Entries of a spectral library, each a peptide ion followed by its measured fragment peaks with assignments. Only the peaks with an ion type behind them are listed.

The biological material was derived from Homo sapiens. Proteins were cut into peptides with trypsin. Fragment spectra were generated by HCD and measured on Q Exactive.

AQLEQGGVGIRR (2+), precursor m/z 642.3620
pico 101.071 intens. 6 [immonium Q]
pico 112.087 intens. 12 [immonium R-NH3]
pico 175.119 intens. 56 [y1]
pico 183.076 intens. 24 [b2-NH3]
pico 186.087 intens. 5 [int(QG)]
pico 200.103 intens. 100 [b2]
pico 243.133 intens. 6 [int(LE)]
pico 313.186 intens. 29 [b3]
pico 371.192 intens. 7 [int(QLE)]
pico 413.237 intens. 9 [y8-NH3++]
pico 421.750 intens. 57 [y8++]
pico 442.230 intens. 12 [b4]
pico 484.298 intens. 17 [y4-NH3]
pico 486.271 intens. 10 [y9++]
pico 501.323 intens. 7 [y4]
pico 534.302 intens. 6 [y10-NH3++]
pico 542.813 intens. 28 [y10++]
pico 598.333 intens. 7 [y11-NH3++]
pico 606.841 intens. 9 [y11++]
pico 633.357 intens. 23 [p-H2O++]
pico 633.851 intens. 35 [p-NH3++]
pico 640.386 intens. 10 [y6-NH3]
pico 697.408 intens. 36 [y7-NH3]
pico 714.434 intens. 22 [y7]
pico 825.466 intens. 39 [y8-NH3]
pico 842.491 intens. 15 [y8]
pico 954.508 intens. 43 [y9-NH3]
pico 971.536 intens. 15 [y9]
pico 1067.592 intens. 46 [y10-NH3]
pico 1081.608 intens. 6 [a11]
pico 1084.618 intens. 15 [y10]
pico 1109.604 intens. 34 [b11]
Reliability: near certain

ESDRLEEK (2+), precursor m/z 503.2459
pico 101.107 intens. 4 [immonium K]
pico 102.055 intens. 20 [a1]
pico 129.102 intens. 76 [y1-H2O]
pico 130.086 intens. 28 [y1-NH3]
pico 147.113 intens. 62 [y1]
pico 189.086 intens. 4 [a2]
pico 215.139 intens. 4 [int(LE-CO)]
pico 243.134 intens. 5 [int(LE)]
pico 258.144 intens. 91 [y2-H2O]
pico 276.155 intens. 100 [y2]
pico 337.694 intens. 3 [y5++]
pico 387.188 intens. 5 [y3-H2O]
pico 438.723 intens. 10 [y7++]
pico 470.199 intens. 9 [b4-H2O]
pico 488.209 intens. 6 [b4]
pico 494.239 intens. 32 [p-H2O++]
pico 573.297 intens. 5 [a5]
pico 583.284 intens. 10 [b5-H2O]
pico 601.293 intens. 7 [b5]
pico 674.382 intens. 5 [y5]
pico 702.337 intens. 14 [a6]
pico 712.325 intens. 24 [b6-H2O]
pico 730.334 intens. 47 [b6]
pico 789.411 intens. 2 [y6]
pico 831.380 intens. 14 [a7]
pico 841.366 intens. 16 [b7-H2O]
pico 859.375 intens. 31 [b7]
pico 876.439 intens. 10 [y7]
Reliability: near certain